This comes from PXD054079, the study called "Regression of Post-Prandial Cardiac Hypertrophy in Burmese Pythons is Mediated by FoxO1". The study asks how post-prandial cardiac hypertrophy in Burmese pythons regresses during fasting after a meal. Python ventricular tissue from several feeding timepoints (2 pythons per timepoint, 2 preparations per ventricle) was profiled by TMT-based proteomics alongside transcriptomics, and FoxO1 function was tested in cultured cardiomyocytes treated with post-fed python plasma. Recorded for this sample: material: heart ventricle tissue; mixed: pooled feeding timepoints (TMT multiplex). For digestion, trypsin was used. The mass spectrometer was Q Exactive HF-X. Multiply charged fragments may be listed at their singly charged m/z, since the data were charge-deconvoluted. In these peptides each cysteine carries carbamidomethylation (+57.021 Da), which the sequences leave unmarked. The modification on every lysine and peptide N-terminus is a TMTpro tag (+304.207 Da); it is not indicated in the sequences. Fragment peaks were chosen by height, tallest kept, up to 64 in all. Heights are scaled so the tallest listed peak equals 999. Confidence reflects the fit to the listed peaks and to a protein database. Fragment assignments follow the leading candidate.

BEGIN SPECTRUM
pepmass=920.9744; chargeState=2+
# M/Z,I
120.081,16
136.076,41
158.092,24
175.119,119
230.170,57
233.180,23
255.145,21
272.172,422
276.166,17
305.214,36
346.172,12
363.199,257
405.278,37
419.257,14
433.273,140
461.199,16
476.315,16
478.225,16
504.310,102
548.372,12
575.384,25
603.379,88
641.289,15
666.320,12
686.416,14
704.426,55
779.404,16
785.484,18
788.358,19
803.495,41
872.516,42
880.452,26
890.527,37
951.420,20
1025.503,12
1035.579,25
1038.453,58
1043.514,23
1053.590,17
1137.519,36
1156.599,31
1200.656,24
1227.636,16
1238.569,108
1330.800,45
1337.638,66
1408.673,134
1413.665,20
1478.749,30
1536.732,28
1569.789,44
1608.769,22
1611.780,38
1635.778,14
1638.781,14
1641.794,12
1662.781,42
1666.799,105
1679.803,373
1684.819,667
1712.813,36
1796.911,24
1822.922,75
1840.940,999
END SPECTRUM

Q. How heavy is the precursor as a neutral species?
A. By the relation M = (m/z − 1.00728) × 2, M is 1839.934 Da.

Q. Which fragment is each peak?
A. imm. Y (136.076), y_1-NH3 (158.092), y_1 (175.119), y_2-NH3 (255.145), y_2 (272.172), tag ion (305.214), b_1 (419.257), b_3 (666.320), b_4 (779.404), b_5 (880.452), b_6-H2O (1025.503), b_6 (1043.514), b_7 (1156.599), b_8 (1227.636), b_11 (1569.789)

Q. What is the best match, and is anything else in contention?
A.
1. NCSLTYLAQVDPR | 0.90

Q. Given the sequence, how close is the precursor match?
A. The calculated m/z comes out at 920.9810, for an error of -7.1 ppm.

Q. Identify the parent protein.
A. START domain-containing protein 10 (STARD10, A0A9F2N948), residues 155 to 167.

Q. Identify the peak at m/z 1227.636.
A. m/z 1227.636, ion b_8, the first 8 residues (NCSLTYLA), charge 1+.

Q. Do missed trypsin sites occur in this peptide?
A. Missed sites: 0.